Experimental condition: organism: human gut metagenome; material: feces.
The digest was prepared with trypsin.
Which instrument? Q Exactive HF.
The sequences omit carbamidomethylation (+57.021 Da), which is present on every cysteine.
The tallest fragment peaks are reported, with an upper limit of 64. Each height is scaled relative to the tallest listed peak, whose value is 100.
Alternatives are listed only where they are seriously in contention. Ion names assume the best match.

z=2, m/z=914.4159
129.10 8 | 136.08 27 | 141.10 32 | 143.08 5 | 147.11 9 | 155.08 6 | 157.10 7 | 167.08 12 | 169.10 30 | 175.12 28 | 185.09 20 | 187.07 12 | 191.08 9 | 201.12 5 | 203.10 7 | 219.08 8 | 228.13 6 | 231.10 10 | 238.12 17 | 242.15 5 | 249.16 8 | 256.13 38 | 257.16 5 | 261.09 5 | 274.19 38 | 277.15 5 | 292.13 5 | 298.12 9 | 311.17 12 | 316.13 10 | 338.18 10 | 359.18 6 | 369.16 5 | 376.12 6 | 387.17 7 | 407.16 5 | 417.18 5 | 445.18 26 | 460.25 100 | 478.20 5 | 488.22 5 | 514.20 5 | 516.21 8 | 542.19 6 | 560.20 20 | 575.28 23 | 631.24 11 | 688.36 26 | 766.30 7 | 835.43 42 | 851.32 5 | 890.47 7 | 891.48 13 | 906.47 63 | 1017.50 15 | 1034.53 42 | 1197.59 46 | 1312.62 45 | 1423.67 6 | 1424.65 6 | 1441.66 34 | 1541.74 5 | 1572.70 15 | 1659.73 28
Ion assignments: 460.25 is y4; 906.47 is y8; 1197.59 is y10; 1312.62 is y11; 835.43 is y7; 1034.53 is y9; 274.19 is y2; 256.13 is b3; 1441.66 is y12; 141.10 is a2; 169.10 is b2; 175.12 is y1; 1659.73 is y14; 136.08 is imm(Y); 445.18 is internal PSME; 688.36 is y6; 575.28 is y5; 560.20 is internal PSMED; 185.09 is internal PS; 238.12 is b3-18; 1017.50 is y9-17; 1572.70 is y13; 167.08 is internal PS-18; 187.07 is internal GE; 631.24 is b6; 316.13 is internal PSM; 191.08 is internal SM-28; 298.12 is internal PSM-18; 219.08 is internal SM; 516.21 is b5; 387.17 is b4; 157.10 is internal PS-28; 359.18 is a4; 228.13 is a3; 376.12 is internal MED; 369.16 is b4-18; 488.22 is a5; 261.09 is internal ME; 292.13 is internal YQ; 407.16 is internal DYQ; 478.20 is internal DYQA; 257.16 is y2-17
Match: APSMEDYQAFLDGEVR
How sure: confident
Modified residues: none; Chemical formula: C79H118N20O28S; Calculated mass: 1826.8145 Da; Precursor error: +1.5 ppm; Matched intensity: 85%; Cleavages seen: 13 of 15; Observed mass: 1826.817 Da; Order taken from the database: A1-P2, G13-E14